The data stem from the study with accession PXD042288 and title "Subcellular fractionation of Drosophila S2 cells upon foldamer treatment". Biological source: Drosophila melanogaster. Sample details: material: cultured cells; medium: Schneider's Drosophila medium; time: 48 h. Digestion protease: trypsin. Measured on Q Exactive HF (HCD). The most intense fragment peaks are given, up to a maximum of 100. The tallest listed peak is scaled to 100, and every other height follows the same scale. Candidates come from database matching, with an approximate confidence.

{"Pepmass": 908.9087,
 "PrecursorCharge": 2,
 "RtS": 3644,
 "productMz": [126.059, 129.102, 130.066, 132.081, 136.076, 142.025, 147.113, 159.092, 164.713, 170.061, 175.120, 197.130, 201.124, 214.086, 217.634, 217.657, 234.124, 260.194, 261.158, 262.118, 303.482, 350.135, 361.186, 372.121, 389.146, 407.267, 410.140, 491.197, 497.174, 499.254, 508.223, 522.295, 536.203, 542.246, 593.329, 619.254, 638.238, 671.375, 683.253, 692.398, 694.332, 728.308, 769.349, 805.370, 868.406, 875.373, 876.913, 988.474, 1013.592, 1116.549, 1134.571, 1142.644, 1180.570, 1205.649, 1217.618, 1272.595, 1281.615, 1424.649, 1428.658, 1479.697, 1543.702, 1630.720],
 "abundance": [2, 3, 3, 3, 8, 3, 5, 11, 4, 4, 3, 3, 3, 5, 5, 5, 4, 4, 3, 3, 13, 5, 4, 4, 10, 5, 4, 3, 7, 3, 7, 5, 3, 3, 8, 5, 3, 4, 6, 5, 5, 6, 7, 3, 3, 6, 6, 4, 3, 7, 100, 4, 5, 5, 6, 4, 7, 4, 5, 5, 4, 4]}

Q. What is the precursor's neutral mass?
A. The neutral mass is 1815.803 Da, from (m/z − 1.00728) × 2.

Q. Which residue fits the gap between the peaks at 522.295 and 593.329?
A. Subtraction gives 71.034, which matches the residue mass of alanine (A) (71.037).

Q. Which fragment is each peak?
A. 147.113 is y1, 260.194 is y2, 407.267 is y3, 522.295 is y4, 593.329 is y5, 692.398 is y6, 1134.571 is y10, 1281.615 is y11, 1428.658 is y12, 1543.702 is y13, 1630.720 is y14, 389.146 is b3, 683.253 is b5, 129.102 is y1-H2O, 1116.549 is y10-H2O, 1479.697 is y13-CH4SO, 619.254 is b5-CH4SO, 876.913 is prec-CH4SO++, 261.158 is FI internal, 350.135 is SDF internal, 410.140 is DFM[Oxidation] internal, 497.174 is SDFM[Oxidation] internal, 542.246 is PESEV internal, 159.092 is imm W

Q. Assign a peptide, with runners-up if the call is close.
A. WSDFM[Oxidation]PESEVADFIK (99%)

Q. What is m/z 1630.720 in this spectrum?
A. m/z 1630.720 is labelled y14, which refers to the last 14 residues (SDFMPESEVADFIK), charge 1+.

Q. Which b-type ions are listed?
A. b3 and b5.